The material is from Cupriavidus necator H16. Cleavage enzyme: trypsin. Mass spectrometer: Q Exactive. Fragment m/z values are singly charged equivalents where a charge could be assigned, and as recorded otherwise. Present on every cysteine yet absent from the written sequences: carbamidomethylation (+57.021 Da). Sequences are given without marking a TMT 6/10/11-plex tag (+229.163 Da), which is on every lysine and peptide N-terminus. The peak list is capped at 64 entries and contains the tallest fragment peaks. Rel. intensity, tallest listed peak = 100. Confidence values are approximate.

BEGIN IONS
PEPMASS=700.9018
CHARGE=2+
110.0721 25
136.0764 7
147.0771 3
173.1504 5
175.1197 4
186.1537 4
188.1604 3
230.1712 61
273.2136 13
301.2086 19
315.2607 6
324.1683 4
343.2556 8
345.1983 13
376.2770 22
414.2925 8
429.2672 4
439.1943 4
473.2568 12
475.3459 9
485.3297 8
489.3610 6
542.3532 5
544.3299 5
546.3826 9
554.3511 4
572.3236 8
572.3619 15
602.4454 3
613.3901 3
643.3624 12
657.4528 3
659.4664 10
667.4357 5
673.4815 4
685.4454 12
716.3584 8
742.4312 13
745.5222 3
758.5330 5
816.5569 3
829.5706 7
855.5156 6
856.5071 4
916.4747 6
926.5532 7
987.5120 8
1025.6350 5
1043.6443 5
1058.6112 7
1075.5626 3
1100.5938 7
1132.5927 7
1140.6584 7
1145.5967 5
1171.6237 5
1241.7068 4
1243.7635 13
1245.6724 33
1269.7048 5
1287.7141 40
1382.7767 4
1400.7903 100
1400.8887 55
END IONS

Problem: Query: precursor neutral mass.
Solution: 1399.789 Da = 2 × (m/z − 1.00728).

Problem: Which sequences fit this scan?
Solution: ALASIPSRDEL
Conf.: firm, 99%
Could also be: none found

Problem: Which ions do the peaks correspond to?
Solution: 230.17 = cleaved tag, 273.21 = a1, 301.21 = b1, 414.29 = b2, 485.33 = b3, 554.35 = b4-H2O, 572.36 = b4, 657.45 = a5, 667.44 = b5-H2O, 685.45 = b5, 716.36 = y6, 916.47 = y8, 987.51 = y9, 1025.64 = b8, 1100.59 = y10, 1140.66 = b9, 1241.71 = a10, 1269.70 = b10, 1400.79 = parent

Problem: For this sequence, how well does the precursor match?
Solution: Computed m/z 700.9010, giving +1.2 ppm error.